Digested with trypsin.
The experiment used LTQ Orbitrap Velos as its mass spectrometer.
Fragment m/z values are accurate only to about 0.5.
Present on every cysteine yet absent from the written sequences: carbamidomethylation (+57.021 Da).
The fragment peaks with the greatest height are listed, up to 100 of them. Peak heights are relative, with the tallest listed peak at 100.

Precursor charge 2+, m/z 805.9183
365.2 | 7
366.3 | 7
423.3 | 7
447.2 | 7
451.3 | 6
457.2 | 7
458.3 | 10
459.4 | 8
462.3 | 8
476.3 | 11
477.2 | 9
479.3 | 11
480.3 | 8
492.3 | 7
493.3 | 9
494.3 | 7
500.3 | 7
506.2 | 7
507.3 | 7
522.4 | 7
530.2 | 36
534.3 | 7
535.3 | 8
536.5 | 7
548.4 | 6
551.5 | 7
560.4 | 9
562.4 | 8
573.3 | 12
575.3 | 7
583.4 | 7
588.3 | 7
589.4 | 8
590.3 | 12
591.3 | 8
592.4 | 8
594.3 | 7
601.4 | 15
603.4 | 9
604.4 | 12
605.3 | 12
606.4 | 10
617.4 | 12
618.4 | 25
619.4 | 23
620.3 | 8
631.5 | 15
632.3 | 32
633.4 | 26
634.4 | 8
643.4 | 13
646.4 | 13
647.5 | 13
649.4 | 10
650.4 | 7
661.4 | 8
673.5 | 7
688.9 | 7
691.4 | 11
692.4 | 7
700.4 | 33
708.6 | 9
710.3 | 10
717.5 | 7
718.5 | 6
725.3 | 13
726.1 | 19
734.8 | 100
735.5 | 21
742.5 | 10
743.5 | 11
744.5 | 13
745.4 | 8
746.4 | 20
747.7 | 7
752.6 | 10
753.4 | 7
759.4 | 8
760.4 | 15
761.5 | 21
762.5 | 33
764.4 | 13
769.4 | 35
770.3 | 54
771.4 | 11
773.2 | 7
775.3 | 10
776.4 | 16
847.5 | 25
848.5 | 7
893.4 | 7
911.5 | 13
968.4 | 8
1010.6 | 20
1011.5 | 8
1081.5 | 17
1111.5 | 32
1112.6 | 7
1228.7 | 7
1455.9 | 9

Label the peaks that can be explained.
  530.2 y4
  643.4 y5 +L
  700.4 y6 +G
  847.5 y7 +F
  1010.6 y8 +Y
  1111.5 y9 +T
  734.8 y12^2 +PFL
  770.3 y13^2 +A
  500.3 b5
  601.4 b6 +T
  764.4 b7 +Y
  911.5 b8 +F
  968.4 b9 +G
  1081.5 b10 +L
  1228.7 b11 +F
  1455.9 b13 +QV
  365.2 y3-H2O
  583.4 b6-H2O
  746.4 b7-H2O
  893.4 b8-H2O
  573.3 a6
  848.5 y7 13C
  1011.5 y8 13C
  1112.6 y9 13C

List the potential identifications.
AAPFLTYFGLFQVH - 0.99

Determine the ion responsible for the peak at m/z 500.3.
m/z 500.3 is due to b5, that is, the first 5 residues (AAPFL), charge 1+.

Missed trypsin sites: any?
No site was missed.

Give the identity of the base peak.
What appears at m/z 734.8 is y12^2, namely the last 12 residues (PFLTYFGLFQVH), charge 2+.

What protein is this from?
Tumor necrosis factor ligand superfamily member 12 (TNFSF12, O43508), residues 236 to 249.